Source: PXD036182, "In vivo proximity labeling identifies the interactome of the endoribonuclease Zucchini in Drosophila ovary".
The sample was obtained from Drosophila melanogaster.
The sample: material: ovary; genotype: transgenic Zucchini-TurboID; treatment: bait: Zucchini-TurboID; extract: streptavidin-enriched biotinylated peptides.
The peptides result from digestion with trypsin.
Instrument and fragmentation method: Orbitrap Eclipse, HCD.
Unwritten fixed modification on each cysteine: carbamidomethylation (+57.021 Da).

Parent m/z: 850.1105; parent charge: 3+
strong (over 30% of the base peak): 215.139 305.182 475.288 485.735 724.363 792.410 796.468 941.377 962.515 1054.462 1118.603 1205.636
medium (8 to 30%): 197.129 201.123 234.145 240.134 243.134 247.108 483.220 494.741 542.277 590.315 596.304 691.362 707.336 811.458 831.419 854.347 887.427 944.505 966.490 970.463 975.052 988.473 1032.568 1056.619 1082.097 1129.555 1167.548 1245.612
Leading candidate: EIPAANELQYTLSGVIGTTDGIASK
Confidence: 99%
Calculated monoisotopic mass: 2547.3068 Da
Precursor error: +1.1 ppm
Intensity explained: 58%
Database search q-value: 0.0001
Measured neutral mass: 2547.310 Da
What each peak is: 201.12: y4-NH3++; 215.14: a2; 234.15: y2; 240.13: PAA internal; 243.13: b2; 305.18: y3; 475.29: y5; 483.22: PAANE internal; 590.32: y6; 596.30: b6; 691.36: y7; 707.34: b7-H2O; 792.41: y8; 831.42: y9-H2O; 944.51: y10-H2O; 962.52: y10; 966.49: b9; 1118.60: y12; 1129.56: b10; 1205.64: y13